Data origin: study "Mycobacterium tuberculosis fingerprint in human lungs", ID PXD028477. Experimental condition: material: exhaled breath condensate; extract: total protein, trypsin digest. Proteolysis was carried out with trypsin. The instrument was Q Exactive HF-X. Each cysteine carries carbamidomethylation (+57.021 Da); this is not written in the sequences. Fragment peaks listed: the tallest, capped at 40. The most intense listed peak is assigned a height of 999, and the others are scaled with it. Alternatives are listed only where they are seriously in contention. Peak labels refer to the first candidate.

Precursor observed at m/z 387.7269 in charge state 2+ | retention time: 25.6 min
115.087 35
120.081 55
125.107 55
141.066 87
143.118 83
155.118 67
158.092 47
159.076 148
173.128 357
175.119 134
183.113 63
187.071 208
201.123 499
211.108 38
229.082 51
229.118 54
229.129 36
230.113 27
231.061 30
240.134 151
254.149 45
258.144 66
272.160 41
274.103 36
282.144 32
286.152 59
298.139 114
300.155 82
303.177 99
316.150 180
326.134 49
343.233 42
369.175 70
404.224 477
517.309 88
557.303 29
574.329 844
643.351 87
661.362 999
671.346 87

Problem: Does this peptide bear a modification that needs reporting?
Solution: None to report.

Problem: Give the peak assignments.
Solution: y7 661.36, y6 574.33, b2 201.12, y4 404.22, a2 173.13, b3-H2O 240.13, TG internal 159.08, y1 175.12, y3 303.18, y5 517.31, y7-H2O 643.35, TG-H2O internal 141.07, b3 258.14, b2-H2O 183.11, y3-NH3 286.15, y1-NH3 158.09, GIT-H2O internal 254.15, GIT internal 272.16, y2-NH3 229.13, y6-NH3 557.30, TGA internal 230.11

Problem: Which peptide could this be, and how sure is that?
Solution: LSGITGAR - 0.99

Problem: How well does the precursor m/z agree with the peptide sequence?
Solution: Calculated m/z 387.7271 implies an error of -0.4 ppm.